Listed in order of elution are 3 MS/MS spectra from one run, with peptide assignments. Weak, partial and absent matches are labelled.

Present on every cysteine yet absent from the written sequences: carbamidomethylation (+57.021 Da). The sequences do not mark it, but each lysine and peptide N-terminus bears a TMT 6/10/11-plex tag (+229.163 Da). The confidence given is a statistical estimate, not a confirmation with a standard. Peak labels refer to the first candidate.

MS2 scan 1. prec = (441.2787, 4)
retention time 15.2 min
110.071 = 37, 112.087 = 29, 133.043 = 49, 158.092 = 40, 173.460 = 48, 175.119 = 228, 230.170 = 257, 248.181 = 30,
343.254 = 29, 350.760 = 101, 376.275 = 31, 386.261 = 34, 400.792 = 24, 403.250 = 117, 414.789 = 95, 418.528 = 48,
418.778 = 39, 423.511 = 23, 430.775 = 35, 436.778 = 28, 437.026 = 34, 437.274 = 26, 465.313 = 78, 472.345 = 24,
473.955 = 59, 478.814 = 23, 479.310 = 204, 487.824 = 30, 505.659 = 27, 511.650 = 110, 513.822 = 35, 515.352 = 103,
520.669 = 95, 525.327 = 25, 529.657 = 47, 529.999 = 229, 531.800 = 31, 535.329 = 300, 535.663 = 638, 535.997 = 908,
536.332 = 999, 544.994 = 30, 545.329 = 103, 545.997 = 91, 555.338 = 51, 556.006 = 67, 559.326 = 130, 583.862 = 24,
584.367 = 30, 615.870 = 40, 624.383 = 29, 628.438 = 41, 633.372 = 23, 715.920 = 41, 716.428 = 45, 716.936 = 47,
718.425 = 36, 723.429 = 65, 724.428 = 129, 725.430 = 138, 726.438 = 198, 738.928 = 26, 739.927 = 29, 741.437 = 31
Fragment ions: 175.119 y1 +R; 403.250 y4^2+ +CLK; 531.800 y6^2+ +QE; 473.955 y7^3+ +K; 343.254 b1 +L; 350.760 b2^2+ +K; 414.789 b3^2+ +Q; 479.310 b4^2+ +E; 559.326 b5^2+ +C; 615.870 b6^2+ +L; 529.999 b7^3+ +K; 158.092 y1-NH3; 515.352 y2-NH3; 628.438 y3-NH3; 436.778 precursor-H2O^4+; 437.026 precursor-NH3^4+; 112.087 immonium R-NH3; 133.043 immonium C(cam); 230.170 tag ion; 437.274 precursor-NH3^4+ isotope
First choice: LKQECLKR - 90%
Cleavages seen: 7 of 7; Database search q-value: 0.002; Precursor neutral mass: 1761.086 Da; Residues the ladder does not order: none

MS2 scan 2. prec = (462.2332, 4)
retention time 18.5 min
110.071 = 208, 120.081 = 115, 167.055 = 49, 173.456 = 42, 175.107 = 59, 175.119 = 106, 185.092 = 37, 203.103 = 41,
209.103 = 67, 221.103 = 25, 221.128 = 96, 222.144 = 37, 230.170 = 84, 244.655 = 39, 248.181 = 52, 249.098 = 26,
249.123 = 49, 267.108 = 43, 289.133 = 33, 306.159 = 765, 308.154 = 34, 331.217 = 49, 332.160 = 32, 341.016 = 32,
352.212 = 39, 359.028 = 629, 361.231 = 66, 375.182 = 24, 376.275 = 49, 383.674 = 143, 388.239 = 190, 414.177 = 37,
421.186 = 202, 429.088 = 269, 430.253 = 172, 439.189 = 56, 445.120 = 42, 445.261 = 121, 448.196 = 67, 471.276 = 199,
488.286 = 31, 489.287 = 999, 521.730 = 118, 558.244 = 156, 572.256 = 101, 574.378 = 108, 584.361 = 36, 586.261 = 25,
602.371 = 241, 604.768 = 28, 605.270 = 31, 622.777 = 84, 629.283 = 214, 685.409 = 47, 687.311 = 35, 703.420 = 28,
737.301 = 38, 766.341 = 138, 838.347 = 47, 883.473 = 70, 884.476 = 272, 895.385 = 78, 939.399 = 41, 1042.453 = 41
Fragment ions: nothing assigned
First choice: no confident match
Precursor neutral mass: 1844.904 Da

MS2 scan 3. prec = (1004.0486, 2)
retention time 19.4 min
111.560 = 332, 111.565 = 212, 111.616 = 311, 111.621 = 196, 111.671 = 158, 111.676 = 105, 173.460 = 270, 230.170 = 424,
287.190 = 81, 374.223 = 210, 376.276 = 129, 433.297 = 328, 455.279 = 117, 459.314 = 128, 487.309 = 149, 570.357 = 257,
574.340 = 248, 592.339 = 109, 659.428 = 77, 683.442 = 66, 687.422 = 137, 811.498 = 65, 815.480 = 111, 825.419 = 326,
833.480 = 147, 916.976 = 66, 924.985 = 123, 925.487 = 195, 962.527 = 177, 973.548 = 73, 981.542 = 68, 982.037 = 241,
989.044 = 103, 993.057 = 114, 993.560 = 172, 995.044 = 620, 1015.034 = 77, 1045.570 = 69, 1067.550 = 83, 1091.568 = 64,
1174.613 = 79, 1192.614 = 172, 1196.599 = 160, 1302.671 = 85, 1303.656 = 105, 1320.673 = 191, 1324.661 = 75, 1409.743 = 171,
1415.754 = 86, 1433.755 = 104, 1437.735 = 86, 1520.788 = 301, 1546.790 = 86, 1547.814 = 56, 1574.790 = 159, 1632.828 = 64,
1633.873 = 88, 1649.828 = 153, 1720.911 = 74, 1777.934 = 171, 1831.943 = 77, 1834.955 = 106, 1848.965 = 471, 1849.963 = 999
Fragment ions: nothing assigned
First choice: unidentified
Precursor neutral mass: 2006.083 Da

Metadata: The sample analysed here came from Homo sapiens. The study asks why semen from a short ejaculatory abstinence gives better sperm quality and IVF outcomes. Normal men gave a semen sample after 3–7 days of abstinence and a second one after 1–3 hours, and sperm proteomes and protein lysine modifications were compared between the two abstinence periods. Sample conditions: material: sperm from semen; clinical group: normal. The digestion used trypsin. The instrument was Orbitrap Fusion, and the fragmentation method was HCD.